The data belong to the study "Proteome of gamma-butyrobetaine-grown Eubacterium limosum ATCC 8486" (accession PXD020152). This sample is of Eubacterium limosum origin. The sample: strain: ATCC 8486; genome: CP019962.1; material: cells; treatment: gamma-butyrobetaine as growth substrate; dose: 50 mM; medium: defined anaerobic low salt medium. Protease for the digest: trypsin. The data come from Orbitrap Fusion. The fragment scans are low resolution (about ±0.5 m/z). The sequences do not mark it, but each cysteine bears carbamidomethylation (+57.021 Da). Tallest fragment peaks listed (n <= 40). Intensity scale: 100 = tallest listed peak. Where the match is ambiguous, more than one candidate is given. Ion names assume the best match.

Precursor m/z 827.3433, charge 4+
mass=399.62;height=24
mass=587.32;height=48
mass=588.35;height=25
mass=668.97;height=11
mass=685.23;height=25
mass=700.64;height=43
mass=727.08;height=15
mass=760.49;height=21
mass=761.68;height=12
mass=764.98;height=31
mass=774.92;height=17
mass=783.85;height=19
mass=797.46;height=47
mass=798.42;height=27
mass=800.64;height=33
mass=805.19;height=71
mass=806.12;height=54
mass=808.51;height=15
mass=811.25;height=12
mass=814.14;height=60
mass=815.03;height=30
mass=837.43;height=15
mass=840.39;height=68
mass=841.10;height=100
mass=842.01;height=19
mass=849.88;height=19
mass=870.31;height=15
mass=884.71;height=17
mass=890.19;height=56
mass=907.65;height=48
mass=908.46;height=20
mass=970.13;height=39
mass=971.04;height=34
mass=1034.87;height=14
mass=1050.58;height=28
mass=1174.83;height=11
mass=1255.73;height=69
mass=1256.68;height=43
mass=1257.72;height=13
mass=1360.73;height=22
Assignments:
mz,ion
587.32,y5
797.46,y7
399.62,y7++
668.97,y12++
805.19,y15++
840.39,y16++
890.19,y17++
970.13,y18++
811.25,y22+++
685.23,b11++
764.98,b12++
849.88,b14++
760.49,b20+++
1255.73,b22++
837.43,b22+++
1360.73,b24++
907.65,b24+++
700.64,y6 or y19+++
588.35,y5 13C
798.42,y7 13C
Matches: {"MEYSHEVNSMCCVASNANHGCAPIPEEGR": "90%"}
Modifications: only the fixed ones
Elemental formula: C132H204N42O48S5
Error: +0.7 ppm
Matched intensity: 56%
Bonds covered: 9 of 28
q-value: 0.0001
Protein match: NifU homolog involved in Fe-S cluster formation (B2M23_11430, A0AAC9W3I2)
Species: Eubacterium limosum
Precursor neutral mass: 3305.344 Da
Order not fixed by the main ion series: M1-V7, N8-C11, S15-A17, N18-G20, C21-A22, P23-I24, P25-R29